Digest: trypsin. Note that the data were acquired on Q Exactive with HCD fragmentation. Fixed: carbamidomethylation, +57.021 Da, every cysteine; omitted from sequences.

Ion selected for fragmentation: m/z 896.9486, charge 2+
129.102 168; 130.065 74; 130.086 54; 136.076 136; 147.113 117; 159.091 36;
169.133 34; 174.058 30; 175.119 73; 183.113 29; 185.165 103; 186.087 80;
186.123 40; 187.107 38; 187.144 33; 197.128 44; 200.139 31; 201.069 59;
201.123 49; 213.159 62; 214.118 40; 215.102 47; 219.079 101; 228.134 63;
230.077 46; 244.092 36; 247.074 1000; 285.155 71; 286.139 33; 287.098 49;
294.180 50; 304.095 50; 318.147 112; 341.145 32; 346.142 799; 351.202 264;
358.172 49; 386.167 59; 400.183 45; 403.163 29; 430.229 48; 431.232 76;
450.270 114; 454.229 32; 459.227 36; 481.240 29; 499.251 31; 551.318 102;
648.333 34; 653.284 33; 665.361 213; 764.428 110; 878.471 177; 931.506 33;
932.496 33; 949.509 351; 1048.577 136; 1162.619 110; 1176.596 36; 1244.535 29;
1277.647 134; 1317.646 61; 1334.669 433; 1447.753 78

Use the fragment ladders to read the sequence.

The precursor ion (m/z 896.9486, charge 2+) has a neutral mass of 1791.883 Da.

y ions: C-terminus first, starting mass water plus a proton (19.018):
y1 147.113: +128.095 = K
y2 294.180: +147.067 = F
y3 351.202: +57.022 = G
y4 450.270: +99.068 = V
y5 551.318: +101.048 = T
y6 665.361: +114.043 = N
y7 764.428: +99.067 = V
y8 878.471: +114.043 = N
y9 949.509: +71.038 = A
y10 1048.577: +99.068 = V
y11 1162.619: +114.042 = N
y12 1277.647: +115.028 = possibly D
y13 1334.669: +57.022 = G
y14 1447.753: +113.084 = L/I
Step from the final y ion to the whole peptide (MH+): 345.14 = an unread stretch

b series read N-terminus first; origin at a proton (1.007):
b2 247.074: +246.067 = tentatively D + M, order unknown
b3 346.142: +99.068 = V
b4 459.227: +113.085 = L/I

Result: (246.067 Da)VLG(115.028 Da)NVANVNTVGFK, incomplete where a mass is shown. Any L could be I.

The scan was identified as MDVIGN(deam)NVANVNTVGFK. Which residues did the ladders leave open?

MD weighs 246.067, for the gap of 246.067.
N(deam) weighs 115.027, for the gap of 115.028.
Total: 1791.883 Da calculated, 1791.883 Da from the precursor.

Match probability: 95%
Annotated peaks: 129.102 [y1-H2O], 130.086 [y1-NH3], 147.113 [y1], 183.113 [int(TV-H2O)], 185.165 [int(VI-CO)], 186.087 [int(AN)], 186.123 [int(NV-CO)], 187.107 [int(DV-CO)], 201.123 [int(TV)], 213.159 [int(VI)], 214.118 [int(NV)], 215.102 [int(DV)], 219.079 [a2], 230.077 [int(N(deam)N)], 247.074 [b2], 285.155 [int(NVA)], 286.139 [int(IGN(deam))], 287.098 [int(GN(deam)N)], 294.180 [y2], 318.147 [a3], 346.142 [b3], 351.202 [y3], 386.167 [int(GN(deam)NV)], 400.183 [int(IGN(deam)N)], 431.232 [a4], 450.270 [y4], 459.227 [b4], 551.318 [y5], 648.333 [y6-NH3], 665.361 [y6], 764.428 [y7], 878.471 [y8], 931.506 [y9-H2O], 949.509 [y9], 1048.577 [y10], 1162.619 [y11], 1277.647 [y12], 1317.646 [y13-NH3], 1334.669 [y13], 1447.753 [y14]